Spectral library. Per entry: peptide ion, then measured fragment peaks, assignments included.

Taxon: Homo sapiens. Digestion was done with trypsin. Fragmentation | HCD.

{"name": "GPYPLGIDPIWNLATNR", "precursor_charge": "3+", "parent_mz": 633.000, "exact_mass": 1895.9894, "peak_list": [[120.0810, 4458], [127.0868, 1656, "a2"], [130.0652, 1968], [132.0806, 932], [136.0757, 2392, "Imm-Y"], [147.1014, 1545], [155.0814, 3591, "b2"], [159.0915, 9999, "Imm-W"], [169.1334, 3957], [170.0598, 1040], [175.1190, 3088, "y1"], [183.1131, 1205], [183.1491, 3098, "int. PL-28"], [185.0918, 950], [185.1281, 2087, "int. LA"], [197.1286, 2075], [200.1395, 2218, "int. NL-28"], [201.1233, 6059], [211.1441, 1767, "int. PL"], [214.1178, 2020], [228.1339, 1146, "int. NL"], [231.0976, 859], [268.1651, 1363, "int. PLG"], [282.1800, 1473], [284.1025, 1616], [298.1759, 1356], [301.1277, 1295, "int. WN"], [302.1341, 1583], [310.1766, 1048], [318.1451, 1186, "b3"], [326.1689, 1041, "int. IDP"], [381.2531, 950], [390.2090, 2632, "y3"], [407.2102, 986], [424.2205, 1603], [429.2141, 917, "y7-17^2"], [443.2339, 920, "y4-18"], [450.2441, 1393], [461.2465, 8993, "y4"], [496.2769, 3537, "int. PLGID"], [498.2547, 1199], [528.2814, 1227, "b5"], [537.3012, 1036], [551.2911, 3899], [574.3326, 3672, "y5"], [585.2994, 879, "b6"], [597.3272, 921], [650.3601, 3239], [670.3892, 848, "a7"], [671.3468, 1170, "y6-17"], [688.3737, 6865, "y6"], [698.3886, 1689, "b7"], [728.4321, 7807], [734.8976, 882], [735.3915, 1082], [763.4439, 1705], [795.4084, 1064, "b8-18"], [813.4120, 2407, "b8"], [834.4782, 1317], [857.4296, 1897, "y7-17"], [874.4504, 5878, "y7"], [921.5090, 1793], [1023.5466, 2619, "b10"], [1068.5795, 2104]]}
Chance of being right: 99%

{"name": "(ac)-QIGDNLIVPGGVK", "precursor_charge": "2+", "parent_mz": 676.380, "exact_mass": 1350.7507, "peak_list": [[101.0708, 700, "Imm-Q"], [110.0713, 722], [120.0807, 4436], [126.0550, 1217], [129.1017, 1092, "y1-18"], [130.0865, 665, "y1-17"], [136.0756, 615], [143.0815, 2265, "a1"], [147.1130, 2162, "y1"], [165.1024, 2162], [169.1345, 586], [183.1501, 634], [197.1291, 898], [198.1250, 648], [204.1351, 768], [214.1564, 763], [215.1392, 474], [221.1281, 1053], [226.1187, 2602], [238.1568, 516], [239.1394, 3244], [243.1098, 528], [249.1236, 1474], [256.1657, 4868, "a2"], [259.1090, 668], [276.1349, 2191], [284.1590, 1095, "b2"], [303.2033, 509, "y3"], [311.1719, 1189, "int. VPGG"], [319.1641, 526], [325.1898, 536], [339.2028, 1214], [360.2255, 488, "y4"], [390.1795, 828], [400.1855, 709, "int. IGDN"], [457.2769, 9999, "y5"], [461.2215, 655], [513.2708, 576], [553.2211, 897, "b5-17"], [556.3440, 2712, "y6"], [567.3295, 720], [570.2613, 464, "b5"], [594.8408, 899], [603.3567, 455], [638.3186, 449], [643.6619, 475], [643.9949, 677], [658.3776, 927], [666.3040, 1308, "b6-17"], [666.3820, 982], [669.4310, 2289, "y7"], [683.3452, 798, "b6"], [779.4860, 1544], [782.5227, 854, "y8"], [787.3891, 450], [795.8854, 3139], [852.4346, 1167], [892.5620, 1728], [896.5652, 584, "y9"], [916.9698, 528], [963.6000, 953], [1068.6041, 3398, "y11"], [1077.6394, 3476], [1188.6779, 520]]}
Chance of being right: 99%